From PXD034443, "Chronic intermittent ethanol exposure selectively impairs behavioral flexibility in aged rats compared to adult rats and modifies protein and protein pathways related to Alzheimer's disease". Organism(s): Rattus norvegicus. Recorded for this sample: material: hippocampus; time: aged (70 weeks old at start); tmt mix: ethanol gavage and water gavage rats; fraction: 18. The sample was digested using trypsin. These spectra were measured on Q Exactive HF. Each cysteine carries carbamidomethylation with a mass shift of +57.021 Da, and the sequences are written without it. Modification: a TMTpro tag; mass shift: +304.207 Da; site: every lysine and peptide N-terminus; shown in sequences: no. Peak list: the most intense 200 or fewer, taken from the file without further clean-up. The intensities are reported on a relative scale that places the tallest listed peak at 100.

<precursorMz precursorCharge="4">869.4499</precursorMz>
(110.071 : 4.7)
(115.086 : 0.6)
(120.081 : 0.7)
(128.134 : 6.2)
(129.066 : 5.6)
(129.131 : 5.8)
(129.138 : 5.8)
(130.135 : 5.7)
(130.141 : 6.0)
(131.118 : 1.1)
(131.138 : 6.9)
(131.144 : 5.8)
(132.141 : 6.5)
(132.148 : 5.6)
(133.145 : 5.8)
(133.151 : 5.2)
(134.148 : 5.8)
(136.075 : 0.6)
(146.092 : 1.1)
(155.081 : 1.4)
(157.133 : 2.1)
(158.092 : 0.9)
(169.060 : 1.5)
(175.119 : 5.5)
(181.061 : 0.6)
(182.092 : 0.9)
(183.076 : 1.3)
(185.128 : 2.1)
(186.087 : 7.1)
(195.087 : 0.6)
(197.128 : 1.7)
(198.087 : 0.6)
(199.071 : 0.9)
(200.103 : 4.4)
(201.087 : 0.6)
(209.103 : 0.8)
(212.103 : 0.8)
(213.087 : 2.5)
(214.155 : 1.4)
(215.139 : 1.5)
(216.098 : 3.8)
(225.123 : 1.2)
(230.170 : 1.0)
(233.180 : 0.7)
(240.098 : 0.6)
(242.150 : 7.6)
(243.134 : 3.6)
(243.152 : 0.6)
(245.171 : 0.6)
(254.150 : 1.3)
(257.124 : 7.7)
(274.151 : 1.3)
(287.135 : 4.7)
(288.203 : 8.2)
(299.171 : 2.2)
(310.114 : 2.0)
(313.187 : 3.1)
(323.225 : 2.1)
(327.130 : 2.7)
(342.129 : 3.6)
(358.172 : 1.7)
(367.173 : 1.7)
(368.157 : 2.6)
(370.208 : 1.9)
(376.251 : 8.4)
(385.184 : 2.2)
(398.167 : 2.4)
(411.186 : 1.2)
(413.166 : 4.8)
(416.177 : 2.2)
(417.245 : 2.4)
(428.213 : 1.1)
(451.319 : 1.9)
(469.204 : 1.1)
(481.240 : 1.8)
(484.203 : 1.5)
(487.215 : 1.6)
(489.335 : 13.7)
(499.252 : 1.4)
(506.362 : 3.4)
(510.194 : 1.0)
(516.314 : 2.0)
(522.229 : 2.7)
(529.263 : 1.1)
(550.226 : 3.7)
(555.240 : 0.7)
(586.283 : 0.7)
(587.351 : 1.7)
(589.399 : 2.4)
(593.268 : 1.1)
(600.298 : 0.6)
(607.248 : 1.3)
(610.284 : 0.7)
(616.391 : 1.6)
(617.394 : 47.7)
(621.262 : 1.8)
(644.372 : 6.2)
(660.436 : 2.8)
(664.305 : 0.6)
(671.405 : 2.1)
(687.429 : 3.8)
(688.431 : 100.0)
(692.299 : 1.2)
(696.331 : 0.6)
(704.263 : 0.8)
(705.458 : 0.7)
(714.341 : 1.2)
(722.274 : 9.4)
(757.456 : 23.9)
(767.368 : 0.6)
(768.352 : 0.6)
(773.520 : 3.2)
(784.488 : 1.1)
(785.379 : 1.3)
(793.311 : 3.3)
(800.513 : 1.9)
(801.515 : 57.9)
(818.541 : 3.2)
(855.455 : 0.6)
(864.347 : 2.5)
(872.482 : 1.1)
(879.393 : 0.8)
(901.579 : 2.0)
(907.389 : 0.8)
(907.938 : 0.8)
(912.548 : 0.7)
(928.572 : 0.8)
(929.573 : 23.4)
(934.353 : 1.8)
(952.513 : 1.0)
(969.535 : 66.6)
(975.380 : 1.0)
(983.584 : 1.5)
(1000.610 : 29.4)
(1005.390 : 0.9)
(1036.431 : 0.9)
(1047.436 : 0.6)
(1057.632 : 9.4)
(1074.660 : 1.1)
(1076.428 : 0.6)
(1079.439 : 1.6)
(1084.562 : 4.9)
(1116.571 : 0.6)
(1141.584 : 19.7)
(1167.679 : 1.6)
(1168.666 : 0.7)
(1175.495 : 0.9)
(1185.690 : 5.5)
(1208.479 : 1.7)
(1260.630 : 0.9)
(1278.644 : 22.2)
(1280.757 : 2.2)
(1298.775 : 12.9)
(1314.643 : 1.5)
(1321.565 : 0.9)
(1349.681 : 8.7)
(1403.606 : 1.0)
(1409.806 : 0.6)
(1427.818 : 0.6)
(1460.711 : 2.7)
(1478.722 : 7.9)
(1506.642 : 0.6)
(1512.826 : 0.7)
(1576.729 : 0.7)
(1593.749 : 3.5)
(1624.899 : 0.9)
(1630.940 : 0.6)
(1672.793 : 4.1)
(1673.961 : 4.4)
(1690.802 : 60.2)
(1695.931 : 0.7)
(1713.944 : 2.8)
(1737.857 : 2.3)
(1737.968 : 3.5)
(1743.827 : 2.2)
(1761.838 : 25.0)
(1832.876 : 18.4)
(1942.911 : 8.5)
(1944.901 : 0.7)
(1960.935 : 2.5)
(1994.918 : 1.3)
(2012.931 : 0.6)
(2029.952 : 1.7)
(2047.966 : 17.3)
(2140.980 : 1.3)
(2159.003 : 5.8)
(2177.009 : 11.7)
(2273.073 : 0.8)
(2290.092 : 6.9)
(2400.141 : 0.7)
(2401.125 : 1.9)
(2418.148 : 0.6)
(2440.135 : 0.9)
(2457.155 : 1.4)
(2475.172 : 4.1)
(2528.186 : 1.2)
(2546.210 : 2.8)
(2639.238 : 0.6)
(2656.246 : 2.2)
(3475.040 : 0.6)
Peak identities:
175.119 y1 +R
288.203 y2 +L
417.245 y3 +E
516.314 y4 +V
587.351 y5 +A
644.372 y6 +G
757.456 y7 +L
872.482 y8 +D
969.535 y9 +P
1084.562 y10 +D
1141.584 y11 +G
1278.644 y12 +H
1349.681 y13 +A
1478.722 y14 +E
1593.749 y15 +D
1690.802 y16 +P
1761.838 y17 +A
1832.876 y18 +A
1960.935 y19 +Q
2047.966 y20 +S
2177.009 y21 +E
2290.092 y22 +L
2418.148 y23 +Q
2475.172 y24 +G
2546.210 y25 +A
376.251 b1 +A
489.335 b2 +L
617.394 b3 +Q
688.431 b4 +A
801.515 b5 +L
929.573 b6 +Q
1000.610 b7 +A
1057.632 b8 +G
1185.690 b9 +Q
1298.775 b10 +L
1427.818 b11 +E
1713.944 b14 +SQA
158.092 y1-NH3
855.455 y8-NH3
952.513 y9-NH3
1260.630 y12-H2O
1460.711 y14-H2O
1576.729 y15-NH3
1672.793 y16-H2O
1743.827 y17-H2O
907.938 y18-H2O++
1942.911 y19-H2O
2029.952 y20-H2O
2159.003 y21-H2O
2273.073 y22-NH3
2400.141 y23-H2O
2401.125 y23-NH3
2457.155 y24-H2O
2528.186 y25-H2O
2656.246 y26-H2O
671.405 b4-NH3
784.488 b5-NH3
912.548 b6-NH3
983.584 b7-NH3
1167.679 b9-H2O
1168.666 b9-NH3
1280.757 b10-H2O
1409.806 b11-H2O
1624.899 b13-H2O
1695.931 b14-H2O
589.399 a3
660.436 a4
773.520 a5
901.579 a6
129.066 AG internal
157.133 AL-CO internal
183.076 EA-H2O internal
185.128 AL internal
186.087 GQ internal
195.087 HG internal
198.087 SQ-H2O internal
200.103 QA internal
201.087 EA internal
209.103 AH internal
213.087 PD internal
214.155 LQ-CO internal
215.139 LE-CO internal
216.098 SQ internal
225.123 LE-H2O internal
242.150 LQ internal
243.134 LE internal
257.124 QAG internal
287.135 SQA internal
299.171 GQL internal
310.114 HGD internal
313.187 LQA internal
342.129 PDE internal
358.172 SQAA internal
370.208 LQAG internal
385.184 QAGQ internal
413.166 APDE internal
416.177 ESQA internal
428.213 GQLE internal
550.226 PDEAH internal
607.248 PDEAHG internal
110.071 Imm-H
128.134 tag reporter
129.131 tag reporter
129.138 tag reporter
130.135 tag reporter
130.141 tag reporter
131.138 tag reporter
131.144 tag reporter
132.141 tag reporter
132.148 tag reporter
133.145 tag reporter
133.151 tag reporter
134.148 tag reporter
243.152 LQ internal isotope
Sequence: ALQALQAGQLESQAAPDEAHGDPDLGAVELR - very high, 99%
Mods: only the fixed ones; Elemental formula: C142[13C]7H241N41[15N]2O52; Theoretical neutral mass: 3473.7711 Da; Mass error: -0.2 ppm; Share of listed intensity explained: 88%; Protein match: Serine/threonine-protein kinase N1 (Pkn1, Q63433); Protein positions: 187-217; Protein's organism: Rattus norvegicus; Observed mass: 3473.770 Da